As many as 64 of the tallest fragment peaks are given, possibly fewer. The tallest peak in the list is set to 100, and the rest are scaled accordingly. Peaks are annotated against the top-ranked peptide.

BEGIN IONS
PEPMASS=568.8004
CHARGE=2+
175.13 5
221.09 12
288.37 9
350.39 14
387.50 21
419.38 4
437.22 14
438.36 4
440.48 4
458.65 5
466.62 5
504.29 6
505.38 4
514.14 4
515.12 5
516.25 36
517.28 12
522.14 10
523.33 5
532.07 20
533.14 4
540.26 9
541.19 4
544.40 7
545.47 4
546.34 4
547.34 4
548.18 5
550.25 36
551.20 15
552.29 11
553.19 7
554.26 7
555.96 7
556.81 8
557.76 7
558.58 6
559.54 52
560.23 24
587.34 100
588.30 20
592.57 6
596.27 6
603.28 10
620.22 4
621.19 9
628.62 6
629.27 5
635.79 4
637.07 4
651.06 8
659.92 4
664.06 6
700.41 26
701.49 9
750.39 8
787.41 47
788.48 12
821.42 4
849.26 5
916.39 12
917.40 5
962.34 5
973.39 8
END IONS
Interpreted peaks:
175.13	y1
288.37	y2
387.50	y3
516.25	y4
587.34	y5
700.41	y6
787.41	y7
916.39	y8
973.39	y9
221.09	b2
437.22	b4
550.25	b5
621.19	b6
750.39	b7
849.26	b8
962.34	b9
603.28	b6-H2O
821.42	a8
559.54	p-H2O++
438.36	b4 M+1
517.28	y4 M+1
551.20	b5 M+1
588.30	y5 M+1
701.49	y6 M+1
788.48	y7 M+1
917.40	y8 M+1
First choice: YGESLAEVLR - 99%
Molecular formula: C50H81N13O17
Theoretical neutral mass: 1135.5873 Da
Precursor mass error: -1.0 ppm
Matched intensity: 66%
Cleavages seen: 9 of 9
Order taken from the database: none

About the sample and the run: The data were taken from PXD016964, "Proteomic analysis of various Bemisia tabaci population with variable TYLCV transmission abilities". The sample was taken from Bemisia tabaci. Experimental condition: material: whole adult insects; medium: cotton seedlings. Protein digestion was performed with trypsin. Data were collected on LTQ Orbitrap Velos. Fragment m/z values are accurate only to about 0.5.